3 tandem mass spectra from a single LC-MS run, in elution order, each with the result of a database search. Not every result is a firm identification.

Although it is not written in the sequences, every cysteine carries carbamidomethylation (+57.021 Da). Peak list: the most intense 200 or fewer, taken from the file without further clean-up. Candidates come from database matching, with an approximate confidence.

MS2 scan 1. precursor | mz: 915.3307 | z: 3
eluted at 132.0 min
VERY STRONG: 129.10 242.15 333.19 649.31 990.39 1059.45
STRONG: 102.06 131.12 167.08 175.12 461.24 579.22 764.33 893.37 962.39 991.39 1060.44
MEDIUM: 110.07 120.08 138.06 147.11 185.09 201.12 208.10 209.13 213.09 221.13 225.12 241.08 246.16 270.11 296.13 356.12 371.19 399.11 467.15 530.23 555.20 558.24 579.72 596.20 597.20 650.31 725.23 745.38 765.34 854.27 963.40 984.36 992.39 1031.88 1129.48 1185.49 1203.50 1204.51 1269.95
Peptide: LQEEGGGS[Phospho]DEEETGSPS[Phospho]EDGMQSAR via the M+2 peak (0.45); LQEEGGGSDEEET[Phospho]GSPS[Phospho]EDGMQSAR via the M+2 peak (0.45); LQEEGGGSDEEETGS[Phospho]PS[Phospho]EDGMQSAR via the M+2 peak (0.10)
The peaks do not settle the modification site.
Annotated peaks, taking the likeliest candidate: y1 at 175.12, y2 at 246.16, y3 at 333.19, y4 at 461.24, y6 at 649.31, y7 at 764.33, y8 at 893.37, y10++ at 579.22, b2 at 242.15, b3 at 371.19, y9-H3PO4 at 962.39, y10-H3PO4 at 1059.45, y10-H3PO4++ at 530.23, y12-H3PO4 at 1203.50, b2-NH3 at 225.12, internal SP-H2O at 167.08, internal SP at 185.09, immonium E at 102.06, y10++ iso1 at 579.72, y6 iso1 at 650.31, y7 iso1 at 765.34, y9-H3PO4 iso1 at 963.40, y12-H3PO4 iso1 at 1204.51

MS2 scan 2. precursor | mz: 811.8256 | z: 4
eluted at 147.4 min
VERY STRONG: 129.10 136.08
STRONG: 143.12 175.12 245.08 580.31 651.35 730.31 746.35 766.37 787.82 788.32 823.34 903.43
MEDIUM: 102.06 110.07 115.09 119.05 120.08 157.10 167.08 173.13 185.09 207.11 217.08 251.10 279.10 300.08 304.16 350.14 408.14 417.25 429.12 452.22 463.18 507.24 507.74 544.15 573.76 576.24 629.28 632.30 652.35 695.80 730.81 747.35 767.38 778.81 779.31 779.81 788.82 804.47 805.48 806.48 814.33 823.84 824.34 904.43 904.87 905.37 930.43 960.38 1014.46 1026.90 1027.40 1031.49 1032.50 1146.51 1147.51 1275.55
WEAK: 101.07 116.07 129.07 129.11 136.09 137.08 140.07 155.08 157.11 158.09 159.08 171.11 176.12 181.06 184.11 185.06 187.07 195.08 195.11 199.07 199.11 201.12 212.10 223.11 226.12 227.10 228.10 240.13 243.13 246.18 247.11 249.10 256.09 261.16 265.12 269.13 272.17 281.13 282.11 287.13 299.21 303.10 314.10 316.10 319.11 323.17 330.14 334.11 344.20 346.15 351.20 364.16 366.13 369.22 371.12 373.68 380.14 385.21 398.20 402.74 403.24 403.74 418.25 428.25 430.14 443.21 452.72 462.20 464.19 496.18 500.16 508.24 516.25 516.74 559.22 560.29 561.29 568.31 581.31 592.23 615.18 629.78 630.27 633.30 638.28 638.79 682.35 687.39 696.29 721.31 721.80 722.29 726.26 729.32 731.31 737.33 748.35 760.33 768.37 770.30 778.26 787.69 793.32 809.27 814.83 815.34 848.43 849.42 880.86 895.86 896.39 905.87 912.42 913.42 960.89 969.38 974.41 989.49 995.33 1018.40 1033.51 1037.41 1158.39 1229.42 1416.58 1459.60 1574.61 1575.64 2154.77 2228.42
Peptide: GLKEGM[Oxidation]NPSYDEYADS[Phospho]DEDQHDAYLER via the M+1 peak (0.99)
Modified residues: oxidation on M6 and phosphorylation on S16
Residues whose order the peaks leave open: G1-L2, G5-M6, P8-S9, Y10-S16
Annotated peaks: y1 at 175.12, y2 at 304.16, y3 at 417.25, y4 at 580.31, y5 at 651.35, y6 at 766.37, y7 at 903.43, y7++ at 452.22, y8 at 1031.49, y8++ at 516.25, y9 at 1146.51, y9++ at 573.76, y10 at 1275.55, y10++ at 638.28, y11++ at 695.80, b2 at 171.11, b3 at 299.21, b4 at 428.25, b6 at 632.30, b7 at 746.35, b7++ at 373.68, b9 at 930.43, y1-H2O at 157.11, y1-NH3 at 158.09, y2-NH3 at 287.13, y7-H2O++ at 443.21, y8-NH3 at 1014.46, y8-H2O++ at 507.24, y8-NH3++ at 507.74, y10-H2O++ at 629.28, y12-H3PO4 at 1459.60, y12-H3PO4++ at 730.31, y12-H2O++ at 770.30, y13-H3PO4++ at 787.82, y14-H3PO4++ at 823.34, y15-H3PO4++ at 904.87, y16-H3PO4++ at 969.38, y17-H3PO4++ at 1026.90, b6-CH4SO at 568.31, b7-CH4SO at 682.35, b7-NH3 at 729.32, b9-H2O at 912.42, a2 at 143.12, internal PS-CO at 157.10, internal EG-CO at 159.08, internal PS-H2O at 167.08, internal NP-CO at 184.11, internal PS at 185.09, internal EG at 187.07, internal NP at 212.10, internal DE-CO at 217.08, internal SY-CO at 223.11, internal LE at 243.13, internal DE at 245.08, internal SY at 251.10, internal YD at 279.10, internal EGM[Oxidation]-H2O at 316.10, internal GM[Oxidation]N at 319.11, internal EGM[Oxidation] at 334.11, internal YAD at 350.14, internal YDE at 408.14, internal KEGM[Oxidation] at 462.20, internal PSYD at 463.18, internal DQHD at 496.18, internal PSYDE at 592.23, immonium Q at 101.07, immonium E at 102.06, immonium H at 110.07, immonium R at 129.11, immonium Y at 136.08, immonium Y iso1 at 137.08, y1 iso1 at 176.12, y3 iso1 at 418.25, y7++ iso1 at 452.72, internal PSYD iso1 at 464.19, y8-NH3++ iso1 at 508.24, y4 iso1 at 581.31, y10-H2O++ iso1 at 629.78, b6 iso1 at 633.30, y10++ iso1 at 638.79, y5 iso1 at 652.35, y11++ iso1 at 696.29, y12-H3PO4++ iso1 at 730.81, b7 iso1 at 747.35, b7 iso2 at 748.35, y6 iso1 at 767.38, y13-H3PO4++ iso1 at 788.32, y13-H3PO4++ iso2 at 788.82, y14-H3PO4++ iso1 at 823.84, y14-H3PO4++ iso2 at 824.34, y7 iso1 at 904.43, y15-H3PO4++ iso1 at 905.37, y15-H3PO4++ iso2 at 905.87, b9-H2O iso1 at 913.42, y17-H3PO4++ iso1 at 1027.40, y8 iso1 at 1032.50, y9 iso1 at 1147.51

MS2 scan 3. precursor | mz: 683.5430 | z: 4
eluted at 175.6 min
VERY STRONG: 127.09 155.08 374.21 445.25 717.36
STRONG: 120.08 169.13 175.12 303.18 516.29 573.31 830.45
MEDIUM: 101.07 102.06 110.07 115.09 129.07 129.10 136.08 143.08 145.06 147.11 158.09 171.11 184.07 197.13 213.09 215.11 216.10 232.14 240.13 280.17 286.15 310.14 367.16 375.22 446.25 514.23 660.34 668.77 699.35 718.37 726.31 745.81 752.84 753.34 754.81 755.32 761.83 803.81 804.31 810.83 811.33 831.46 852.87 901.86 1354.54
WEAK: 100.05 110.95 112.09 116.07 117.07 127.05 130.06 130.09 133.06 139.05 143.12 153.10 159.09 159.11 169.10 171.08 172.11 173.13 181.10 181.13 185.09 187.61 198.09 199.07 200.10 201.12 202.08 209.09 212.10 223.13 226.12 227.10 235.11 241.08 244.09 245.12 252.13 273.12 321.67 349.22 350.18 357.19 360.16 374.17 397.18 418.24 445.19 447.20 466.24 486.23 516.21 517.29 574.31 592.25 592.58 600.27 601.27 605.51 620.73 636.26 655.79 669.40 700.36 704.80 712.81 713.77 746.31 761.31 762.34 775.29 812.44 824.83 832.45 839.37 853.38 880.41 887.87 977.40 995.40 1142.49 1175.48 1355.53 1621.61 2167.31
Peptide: GPPDFSS[Phospho]DEEREPT[Phospho]PVLGSGAAAAGR via the M+1 peak (0.50); GPPDFS[Phospho]SDEEREPT[Phospho]PVLGSGAAAAGR via the M+1 peak (0.35); GPPDFS[Phospho]S[Phospho]DEEREPTPVLGSGAAAAGR via the M+1 peak (0.15)
The peaks do not settle the modification site.
Annotated peaks, taking the likeliest candidate: y1 at 175.12, y2 at 232.14, y3 at 303.18, y4 at 374.21, y4++ at 187.61, y5 at 445.25, y5++ at 223.13, y6 at 516.29, y7 at 573.31, y8 at 660.34, y9 at 717.36, y10 at 830.45, b2 at 155.08, b3 at 252.13, b4 at 367.16, b5 at 514.23, y1-NH3 at 158.09, y2-NH3 at 215.11, y3-NH3 at 286.15, y4-NH3 at 357.19, y8-H2O++ at 321.67, y9-H2O at 699.35, y9-H2O++ at 350.18, y10-H2O at 812.44, b14-H3PO4++ at 803.81, b16-H3PO4++ at 901.86, a2 at 127.09, internal GA-CO at 101.07, internal AA-CO at 115.09, internal GS-CO at 117.07, internal GS-H2O at 127.05, internal GA at 129.07, internal AA at 143.08, internal LG-CO at 143.12, internal GS at 145.06, internal PV-CO at 169.13, internal LG at 171.11, internal GSG-H2O at 184.07, internal PD-CO at 185.09, internal PV at 197.13, internal SGA-H2O at 198.09, internal GAA at 200.10, internal GSG at 202.08, internal EP-H2O at 209.09, internal PD at 213.09, internal SGA at 216.10, internal EP at 227.10, internal FS at 235.11, internal GSGA at 273.12, internal PPD at 310.14, internal PDF at 360.16, immonium E at 102.06, immonium R-NH3 at 112.09, immonium F at 120.08, y4 iso1 at 375.22, y5 iso1 at 446.25, y6 iso1 at 517.29, y7 iso1 at 574.31, y9 iso1 at 718.37, b14-H3PO4++ iso1 at 804.31, y10 iso1 at 831.46

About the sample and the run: Material from Homo sapiens was analysed. Sample conditions: health: multiple myeloma; strain: MM.1S; extract: phosphopeptide enrichment (Fe3+-IMAC). The proteins underwent trypsin digestion. Instrument: Q Exactive Plus (fragmentation by HCD).